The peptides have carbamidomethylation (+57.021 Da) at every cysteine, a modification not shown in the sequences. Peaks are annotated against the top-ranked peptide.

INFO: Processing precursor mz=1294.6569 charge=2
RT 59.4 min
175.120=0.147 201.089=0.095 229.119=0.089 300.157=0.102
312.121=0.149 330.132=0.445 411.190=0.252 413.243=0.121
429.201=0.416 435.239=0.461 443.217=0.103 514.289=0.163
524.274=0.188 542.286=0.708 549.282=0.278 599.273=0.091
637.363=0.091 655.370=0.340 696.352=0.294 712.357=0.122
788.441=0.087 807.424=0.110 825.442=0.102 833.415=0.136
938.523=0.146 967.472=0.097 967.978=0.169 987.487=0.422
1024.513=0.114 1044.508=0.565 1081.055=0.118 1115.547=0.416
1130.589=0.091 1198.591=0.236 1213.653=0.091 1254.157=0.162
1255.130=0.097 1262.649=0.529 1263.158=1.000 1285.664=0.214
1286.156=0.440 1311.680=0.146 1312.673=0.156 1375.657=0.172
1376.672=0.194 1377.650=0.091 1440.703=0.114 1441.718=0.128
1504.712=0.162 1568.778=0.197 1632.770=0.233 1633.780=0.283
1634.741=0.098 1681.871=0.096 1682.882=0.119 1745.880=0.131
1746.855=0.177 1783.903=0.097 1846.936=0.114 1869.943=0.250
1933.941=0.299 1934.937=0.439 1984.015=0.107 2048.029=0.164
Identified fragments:
| m/z | ion |
|---|---|
| 1263.158 | parent-CH4SO^2 isotope |
| 542.286 | b_5 |
| 1044.508 | y_9 |
| 1262.649 | parent-CH4SO^2 |
| 435.239 | y_3 |
| 330.132 | b_3 |
| 1934.937 | y_17 isotope |
| 987.487 | y_8 |
| 429.201 | b_4 |
| 1115.547 | y_10 |
| 655.370 | b_6 |
| 1933.941 | y_17 |
| 696.352 | y_5 |
| 1633.780 | y_14 isotope |
| 549.282 | y_4 |
| 411.190 | b_4-H2O |
| 1869.943 | y_17-CH4SO |
| 1198.591 | b_22-H2O^2 |
| 1632.770 | y_14 |
| 1568.778 | y_14-CH4SO |
| 1376.672 | y_12 isotope |
| 524.274 | b_5-H2O |
| 1375.657 | y_12 |
| 967.978 | y_17^2 isotope |
| 514.289 | a_5 |
| 1504.712 | y_13 |
| 312.121 | b_3-H2O |
| 175.120 | y_1 |
| 938.523 | b_9-H2O |
| 833.415 | y_6 |
| 413.243 | int AEVL |
| 300.157 | int AEV |
| 825.442 | b_8-H2O |
| 967.472 | y_17^2 |
| 201.089 | b_2 |
| 637.363 | b_6-H2O |
| 229.119 | int EV |
Call: EAEVLISTLQELM(+15.99)AGPGHFNPYR
Est. probability: 99%
Alternatives: none in contention
Modifications: oxidation on M13
Elemental formula: C115H178N30O36S
Calculated mass: 2587.2741 Da
Precursor error: +9.7 ppm
Explained intensity: 74%
Bonds covered: 16 of 22
From protein: Cytochrome P450 1A1 (CYP1A1, P04798)
Taxon: Homo sapiens
Observed mass: 2587.299 Da

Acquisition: Sample source (organism): Homo sapiens. The digest was prepared with trypsin. The experiment used HCD for fragmentation.